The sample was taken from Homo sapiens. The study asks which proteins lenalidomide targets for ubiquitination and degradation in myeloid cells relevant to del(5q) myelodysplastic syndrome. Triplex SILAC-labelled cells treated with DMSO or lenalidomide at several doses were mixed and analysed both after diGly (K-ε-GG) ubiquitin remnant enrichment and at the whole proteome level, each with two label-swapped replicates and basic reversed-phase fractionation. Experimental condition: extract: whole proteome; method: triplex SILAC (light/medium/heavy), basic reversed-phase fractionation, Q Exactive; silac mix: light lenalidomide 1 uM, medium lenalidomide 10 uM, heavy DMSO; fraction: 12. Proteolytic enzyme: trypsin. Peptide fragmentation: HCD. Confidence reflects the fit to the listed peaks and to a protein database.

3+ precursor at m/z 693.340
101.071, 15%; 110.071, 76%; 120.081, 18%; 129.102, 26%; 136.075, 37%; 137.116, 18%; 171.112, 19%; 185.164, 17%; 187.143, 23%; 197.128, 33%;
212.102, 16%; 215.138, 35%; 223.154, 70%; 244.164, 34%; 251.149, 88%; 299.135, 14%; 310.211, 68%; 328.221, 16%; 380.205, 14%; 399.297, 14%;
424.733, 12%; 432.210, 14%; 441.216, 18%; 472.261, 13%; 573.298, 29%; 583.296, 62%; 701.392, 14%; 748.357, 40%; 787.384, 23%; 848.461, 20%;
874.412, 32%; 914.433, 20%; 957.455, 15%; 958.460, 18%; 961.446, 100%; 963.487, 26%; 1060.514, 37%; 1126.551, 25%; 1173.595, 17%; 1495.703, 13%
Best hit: HLFGQPNSAYDFKTNNPK
Estimated probability: 99%
Theoretical neutral mass: 2077.0017 Da | Share of listed intensity explained: 60% | Cleavages seen: 9 of 17 | From protein: Structural maintenance of chromosomes protein 2 (SMC2, O95347) | Protein's organism: Homo sapiens | Order taken from the database: H1-L2, F3-Q5, P6-S8, T14-N16, P17-K18
Peak annotations:
m/z 101.071: Q immonium
m/z 110.071: H immonium
m/z 120.081: F immonium
m/z 129.102: y1-H2O
m/z 136.075: Y immonium
m/z 212.102: internal PN
m/z 223.154: a2
m/z 244.164: y2
m/z 251.149: b2
m/z 299.135: internal PNS
m/z 380.205: b3-H2O
m/z 424.733: y7(2+)
m/z 432.210: b8-H2O(2+)
m/z 441.216: b8(2+)
m/z 573.298: y5
m/z 583.296: b5
m/z 701.392: y6
m/z 748.357: y13(2+)
m/z 848.461: y7
m/z 914.433: y16(2+)
m/z 957.455: b17-H2O(2+)
m/z 963.487: y8
m/z 1126.551: y9
m/z 1495.703: y13